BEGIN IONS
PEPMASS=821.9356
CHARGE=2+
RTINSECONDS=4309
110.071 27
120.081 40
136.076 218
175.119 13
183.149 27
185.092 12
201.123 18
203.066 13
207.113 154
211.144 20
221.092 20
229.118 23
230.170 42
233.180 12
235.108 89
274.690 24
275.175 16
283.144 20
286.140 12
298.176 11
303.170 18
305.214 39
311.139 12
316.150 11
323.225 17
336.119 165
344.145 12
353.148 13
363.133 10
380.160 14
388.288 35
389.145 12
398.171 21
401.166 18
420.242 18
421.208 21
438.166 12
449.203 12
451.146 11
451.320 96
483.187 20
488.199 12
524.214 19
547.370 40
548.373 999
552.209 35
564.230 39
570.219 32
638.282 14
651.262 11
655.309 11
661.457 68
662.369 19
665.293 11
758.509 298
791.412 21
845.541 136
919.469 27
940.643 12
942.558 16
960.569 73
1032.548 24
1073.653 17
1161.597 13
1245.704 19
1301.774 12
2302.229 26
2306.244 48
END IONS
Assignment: SFYGDLDSPLPK(tmtpro)
Match probability: 0.99
Calculated mass: 1641.8575 Da
Error: -0.5 ppm
Explained intensity: 81%
Backbone bonds with an ion: 9 of 11
From protein: MTCL family member 3 (Mtcl3, A0ABK0L8H3)
Position in protein: 559-570
Taxon: Rattus norvegicus
Observed mass: 1641.857 Da
Stretches of unproven order: S1-F2, G4-D5
Peak labels: y2 (548.373), y4 (758.509), imm(Y) (136.076), YGD internal (336.119), a2 (207.113), y5 (845.541), y1 (451.320), b2 (235.108), y6 (960.569), y3 (661.457), imm(F) (120.081), tag ion (305.214), b5-H2O (552.209), b5 (570.219), PL-CO internal (183.149), DL internal (229.118), b3 (398.171), PL internal (211.144), FYGD internal (483.187), FY-CO internal (283.144), YG internal (221.092), y9 (1245.704), DL-CO internal (201.123), GDLD internal (401.166), y7 (1073.653), y6-H2O (942.558), b3-H2O (380.160), DS internal (203.066), GDL internal (286.140), DLD internal (344.145), YGDL internal (449.203), SP internal (185.092), FY internal (311.139), LDS internal (316.150), SPL internal (298.176), b6-H2O (665.293)

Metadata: The analysed material came from Rattus norvegicus. Conditions of this sample: material: hippocampus; time: young adult (8 weeks old at start); tmt mix: ethanol gavage and water gavage rats; fraction: 18. Proteins were cut into peptides with trypsin. MS/MS acquired on Q Exactive HF.